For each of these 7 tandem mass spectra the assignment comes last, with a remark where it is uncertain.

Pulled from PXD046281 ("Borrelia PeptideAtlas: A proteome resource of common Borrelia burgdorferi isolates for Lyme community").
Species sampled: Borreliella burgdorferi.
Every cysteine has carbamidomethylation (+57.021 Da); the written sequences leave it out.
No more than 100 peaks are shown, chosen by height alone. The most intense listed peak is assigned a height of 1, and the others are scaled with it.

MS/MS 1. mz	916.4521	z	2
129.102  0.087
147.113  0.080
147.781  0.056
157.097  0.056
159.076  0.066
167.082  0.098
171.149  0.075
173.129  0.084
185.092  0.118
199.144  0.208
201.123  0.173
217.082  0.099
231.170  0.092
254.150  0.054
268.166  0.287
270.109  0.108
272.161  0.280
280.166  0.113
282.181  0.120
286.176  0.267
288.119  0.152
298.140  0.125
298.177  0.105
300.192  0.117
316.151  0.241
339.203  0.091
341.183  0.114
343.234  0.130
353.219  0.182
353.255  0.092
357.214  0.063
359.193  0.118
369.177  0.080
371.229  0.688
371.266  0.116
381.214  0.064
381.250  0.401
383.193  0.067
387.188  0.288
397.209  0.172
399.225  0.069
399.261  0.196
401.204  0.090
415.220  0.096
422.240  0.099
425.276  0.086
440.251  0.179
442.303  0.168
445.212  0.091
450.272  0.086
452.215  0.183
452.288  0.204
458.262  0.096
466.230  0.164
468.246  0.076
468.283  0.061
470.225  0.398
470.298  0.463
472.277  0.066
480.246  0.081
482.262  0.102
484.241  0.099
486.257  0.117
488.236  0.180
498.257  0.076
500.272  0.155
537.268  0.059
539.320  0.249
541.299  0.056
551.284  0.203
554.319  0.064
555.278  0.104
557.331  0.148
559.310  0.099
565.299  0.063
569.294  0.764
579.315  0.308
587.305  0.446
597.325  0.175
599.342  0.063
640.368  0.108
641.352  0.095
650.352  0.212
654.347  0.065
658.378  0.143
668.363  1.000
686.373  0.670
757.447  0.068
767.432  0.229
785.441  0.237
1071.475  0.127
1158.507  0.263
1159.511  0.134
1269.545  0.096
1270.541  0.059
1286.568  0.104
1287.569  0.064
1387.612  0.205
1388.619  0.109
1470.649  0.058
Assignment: not identified
Measured neutral mass: 1830.890 Da

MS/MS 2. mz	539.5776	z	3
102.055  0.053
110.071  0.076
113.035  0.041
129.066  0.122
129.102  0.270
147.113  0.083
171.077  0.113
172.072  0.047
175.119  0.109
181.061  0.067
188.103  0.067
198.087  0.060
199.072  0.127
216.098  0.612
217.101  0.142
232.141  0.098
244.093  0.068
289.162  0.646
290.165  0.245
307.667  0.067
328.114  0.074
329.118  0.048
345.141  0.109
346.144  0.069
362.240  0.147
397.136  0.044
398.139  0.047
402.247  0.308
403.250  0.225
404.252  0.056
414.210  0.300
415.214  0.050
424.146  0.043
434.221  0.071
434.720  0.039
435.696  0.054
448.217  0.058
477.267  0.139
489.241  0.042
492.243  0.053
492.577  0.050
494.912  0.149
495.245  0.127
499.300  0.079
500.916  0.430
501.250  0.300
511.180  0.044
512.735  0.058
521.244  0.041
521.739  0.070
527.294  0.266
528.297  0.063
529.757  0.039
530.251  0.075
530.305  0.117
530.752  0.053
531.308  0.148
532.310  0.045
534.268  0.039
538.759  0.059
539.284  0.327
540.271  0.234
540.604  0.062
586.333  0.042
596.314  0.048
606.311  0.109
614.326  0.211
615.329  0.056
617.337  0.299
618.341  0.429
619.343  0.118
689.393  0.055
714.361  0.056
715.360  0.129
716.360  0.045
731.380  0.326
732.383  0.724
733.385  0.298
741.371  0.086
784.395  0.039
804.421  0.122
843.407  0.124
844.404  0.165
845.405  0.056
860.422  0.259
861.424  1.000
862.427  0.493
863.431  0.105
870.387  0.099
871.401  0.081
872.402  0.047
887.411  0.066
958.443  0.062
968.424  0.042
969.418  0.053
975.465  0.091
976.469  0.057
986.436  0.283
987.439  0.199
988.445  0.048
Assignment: REQLSTS(+79.97)EEN(+0.98)SKK
Probability: 0.90
Runners-up: REQLST(+79.97)SEEN(+0.98)SKK [0.10]
Error: +1.2 ppm | Measured neutral mass: 1615.711 Da
Interpreted peaks (first sequence): 102.055 [imm. E], 129.102 [y1-H2O], 147.113 [y1], 307.667 [b5(2+)], 362.240 [y3], 414.210 [b3], 415.214 [b3 13C], 477.267 [y4], 499.300 [a4], 521.739 [b9-H3PO4(2+)], 527.294 [b4], 528.297 [b4 13C], 586.333 [a5], 596.314 [b5-H2O], 606.311 [y5], 614.326 [b5], 615.329 [b5 13C], 784.395 [b7-H3PO4]

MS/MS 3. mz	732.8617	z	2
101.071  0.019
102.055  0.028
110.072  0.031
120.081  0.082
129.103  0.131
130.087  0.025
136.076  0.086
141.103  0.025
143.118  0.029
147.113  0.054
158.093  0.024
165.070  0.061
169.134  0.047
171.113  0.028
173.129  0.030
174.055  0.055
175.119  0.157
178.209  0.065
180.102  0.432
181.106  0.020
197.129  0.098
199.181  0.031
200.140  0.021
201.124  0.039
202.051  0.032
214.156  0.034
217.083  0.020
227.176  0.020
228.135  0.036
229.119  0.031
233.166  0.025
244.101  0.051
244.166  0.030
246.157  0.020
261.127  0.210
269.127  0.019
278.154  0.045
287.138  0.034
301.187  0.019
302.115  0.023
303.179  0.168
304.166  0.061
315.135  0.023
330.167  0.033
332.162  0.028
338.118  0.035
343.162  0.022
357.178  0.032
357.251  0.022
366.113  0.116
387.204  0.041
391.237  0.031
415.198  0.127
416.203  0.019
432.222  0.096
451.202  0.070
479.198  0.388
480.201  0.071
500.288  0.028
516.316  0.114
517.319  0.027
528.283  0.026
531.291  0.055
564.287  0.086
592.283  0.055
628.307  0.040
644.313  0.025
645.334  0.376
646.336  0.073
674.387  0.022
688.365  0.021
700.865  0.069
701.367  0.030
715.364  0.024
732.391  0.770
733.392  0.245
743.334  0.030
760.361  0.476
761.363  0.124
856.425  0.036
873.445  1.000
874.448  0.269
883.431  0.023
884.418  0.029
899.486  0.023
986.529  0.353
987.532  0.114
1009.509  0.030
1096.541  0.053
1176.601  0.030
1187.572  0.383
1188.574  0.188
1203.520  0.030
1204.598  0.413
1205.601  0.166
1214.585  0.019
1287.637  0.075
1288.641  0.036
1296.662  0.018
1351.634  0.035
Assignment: not identified
Measured neutral mass: 1463.709 Da

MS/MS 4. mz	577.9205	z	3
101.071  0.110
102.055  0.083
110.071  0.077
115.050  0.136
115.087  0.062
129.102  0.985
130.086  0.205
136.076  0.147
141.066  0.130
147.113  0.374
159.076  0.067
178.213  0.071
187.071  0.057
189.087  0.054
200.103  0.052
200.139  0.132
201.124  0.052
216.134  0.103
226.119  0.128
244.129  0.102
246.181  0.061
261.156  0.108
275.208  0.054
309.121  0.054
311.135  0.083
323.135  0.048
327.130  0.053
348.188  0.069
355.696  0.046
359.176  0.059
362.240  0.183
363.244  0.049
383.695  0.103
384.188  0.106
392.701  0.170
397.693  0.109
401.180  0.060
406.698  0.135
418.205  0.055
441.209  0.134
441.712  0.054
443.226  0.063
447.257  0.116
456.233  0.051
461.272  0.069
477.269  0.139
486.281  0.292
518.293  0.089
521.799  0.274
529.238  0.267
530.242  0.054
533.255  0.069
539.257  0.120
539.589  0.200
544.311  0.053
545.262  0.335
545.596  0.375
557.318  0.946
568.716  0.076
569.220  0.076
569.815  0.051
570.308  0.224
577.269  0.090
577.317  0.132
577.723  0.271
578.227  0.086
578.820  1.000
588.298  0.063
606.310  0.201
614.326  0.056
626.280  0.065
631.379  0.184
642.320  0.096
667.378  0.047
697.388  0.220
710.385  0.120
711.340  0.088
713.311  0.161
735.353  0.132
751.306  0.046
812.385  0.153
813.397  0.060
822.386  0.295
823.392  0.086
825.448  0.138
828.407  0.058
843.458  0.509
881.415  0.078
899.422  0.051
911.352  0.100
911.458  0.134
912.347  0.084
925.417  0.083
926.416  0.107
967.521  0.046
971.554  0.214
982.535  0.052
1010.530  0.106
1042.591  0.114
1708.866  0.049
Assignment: N(+0.98)REQLS(+79.97)TSEEN(+0.98)SKK
Probability: 0.95
Runners-up: none
Error: +2.1 ppm | Measured neutral mass: 1730.740 Da
Interpreted peaks: 101.071 [imm. Q], 102.055 [imm. E], 129.102 [y1-H2O], 130.086 [y1-NH3], 147.113 [y1], 275.208 [y2], 359.176 [y6-H2O(2+)], 362.240 [y3], 363.244 [y3 13C], 401.180 [b3], 406.698 [b7-H3PO4(2+)], 477.269 [y4], 529.238 [b4], 530.242 [b4 13C], 545.262 [parent-H3PO4(3+)], 545.596 [parent-H3PO4(3+) 13C], 588.298 [y5-H2O], 606.310 [y5], 614.326 [a5], 642.320 [b5], 711.340 [b6-H3PO4], 735.353 [y6], 812.385 [b7-H3PO4], 813.397 [b7-H3PO4 13C], 822.386 [y7], 823.392 [y7 13C], 899.422 [b8-H3PO4]

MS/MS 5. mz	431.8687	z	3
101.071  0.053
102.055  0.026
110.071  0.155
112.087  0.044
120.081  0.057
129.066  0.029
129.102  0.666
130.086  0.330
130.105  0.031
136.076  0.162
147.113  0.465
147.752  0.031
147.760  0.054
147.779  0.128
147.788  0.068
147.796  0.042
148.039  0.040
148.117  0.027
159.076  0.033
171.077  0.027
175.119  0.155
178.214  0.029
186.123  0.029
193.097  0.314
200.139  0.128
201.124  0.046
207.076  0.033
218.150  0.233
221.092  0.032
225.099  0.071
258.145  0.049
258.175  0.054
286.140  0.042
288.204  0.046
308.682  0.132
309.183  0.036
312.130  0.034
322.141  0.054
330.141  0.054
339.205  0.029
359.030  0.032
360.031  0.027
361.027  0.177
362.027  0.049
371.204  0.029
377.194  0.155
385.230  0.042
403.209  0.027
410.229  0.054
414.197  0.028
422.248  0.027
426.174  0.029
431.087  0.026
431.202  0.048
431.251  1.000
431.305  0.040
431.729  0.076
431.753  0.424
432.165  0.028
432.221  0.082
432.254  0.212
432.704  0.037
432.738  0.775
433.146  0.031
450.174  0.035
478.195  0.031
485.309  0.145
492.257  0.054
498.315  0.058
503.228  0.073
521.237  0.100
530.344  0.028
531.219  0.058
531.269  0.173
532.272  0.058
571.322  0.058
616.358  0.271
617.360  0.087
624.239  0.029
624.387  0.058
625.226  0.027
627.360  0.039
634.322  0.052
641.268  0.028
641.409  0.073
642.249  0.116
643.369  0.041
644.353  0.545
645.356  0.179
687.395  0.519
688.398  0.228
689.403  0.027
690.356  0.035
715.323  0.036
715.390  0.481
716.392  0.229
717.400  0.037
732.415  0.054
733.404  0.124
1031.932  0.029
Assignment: unidentified
Measured neutral mass: 1292.584 Da

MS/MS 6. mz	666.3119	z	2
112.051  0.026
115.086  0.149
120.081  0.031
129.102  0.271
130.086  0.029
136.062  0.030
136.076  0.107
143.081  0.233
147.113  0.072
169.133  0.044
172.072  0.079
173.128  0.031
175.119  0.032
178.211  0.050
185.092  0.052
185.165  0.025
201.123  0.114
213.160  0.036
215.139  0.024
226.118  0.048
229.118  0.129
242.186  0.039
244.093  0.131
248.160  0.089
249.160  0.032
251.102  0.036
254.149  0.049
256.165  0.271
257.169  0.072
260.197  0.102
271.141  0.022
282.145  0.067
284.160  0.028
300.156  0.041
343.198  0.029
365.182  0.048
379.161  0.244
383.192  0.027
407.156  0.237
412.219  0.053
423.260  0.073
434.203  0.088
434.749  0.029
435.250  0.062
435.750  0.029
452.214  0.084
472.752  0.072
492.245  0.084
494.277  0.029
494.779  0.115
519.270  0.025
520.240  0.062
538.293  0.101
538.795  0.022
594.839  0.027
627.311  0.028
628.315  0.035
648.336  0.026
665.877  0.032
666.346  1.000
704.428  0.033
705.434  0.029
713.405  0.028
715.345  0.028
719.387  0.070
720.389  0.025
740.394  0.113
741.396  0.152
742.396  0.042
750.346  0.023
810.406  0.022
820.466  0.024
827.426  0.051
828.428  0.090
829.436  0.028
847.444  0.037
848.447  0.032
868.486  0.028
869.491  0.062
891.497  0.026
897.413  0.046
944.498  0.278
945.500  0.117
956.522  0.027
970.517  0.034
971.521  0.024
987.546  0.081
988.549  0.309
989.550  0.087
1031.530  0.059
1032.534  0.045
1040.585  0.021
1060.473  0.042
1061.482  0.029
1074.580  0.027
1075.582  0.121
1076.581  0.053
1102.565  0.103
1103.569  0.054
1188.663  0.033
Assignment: no reliable match
Measured neutral mass: 1330.609 Da

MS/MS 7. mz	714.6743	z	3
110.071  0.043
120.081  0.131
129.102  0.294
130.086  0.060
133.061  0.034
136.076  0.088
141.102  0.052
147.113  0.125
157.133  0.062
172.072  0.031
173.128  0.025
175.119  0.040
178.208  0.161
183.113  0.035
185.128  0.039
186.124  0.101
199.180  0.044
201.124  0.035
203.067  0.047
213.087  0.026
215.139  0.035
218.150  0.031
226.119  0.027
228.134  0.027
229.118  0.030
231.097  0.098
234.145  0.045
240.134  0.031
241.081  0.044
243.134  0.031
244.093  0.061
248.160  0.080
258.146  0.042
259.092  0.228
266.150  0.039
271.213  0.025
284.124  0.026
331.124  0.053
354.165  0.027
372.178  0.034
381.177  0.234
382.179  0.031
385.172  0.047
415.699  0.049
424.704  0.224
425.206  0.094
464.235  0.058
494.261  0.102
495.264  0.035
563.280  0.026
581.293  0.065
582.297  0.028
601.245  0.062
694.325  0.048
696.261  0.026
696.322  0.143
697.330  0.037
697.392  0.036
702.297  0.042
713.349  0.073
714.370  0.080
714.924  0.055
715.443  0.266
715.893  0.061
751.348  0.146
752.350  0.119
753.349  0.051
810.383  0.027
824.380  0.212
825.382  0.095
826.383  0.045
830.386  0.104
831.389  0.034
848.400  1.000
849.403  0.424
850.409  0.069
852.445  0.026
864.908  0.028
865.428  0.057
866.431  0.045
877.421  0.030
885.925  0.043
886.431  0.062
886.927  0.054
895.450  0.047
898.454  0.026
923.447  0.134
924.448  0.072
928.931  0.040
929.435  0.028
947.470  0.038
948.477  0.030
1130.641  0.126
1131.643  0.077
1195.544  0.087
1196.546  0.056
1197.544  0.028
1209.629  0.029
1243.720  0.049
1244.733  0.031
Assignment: unassigned
Measured neutral mass: 2141.001 Da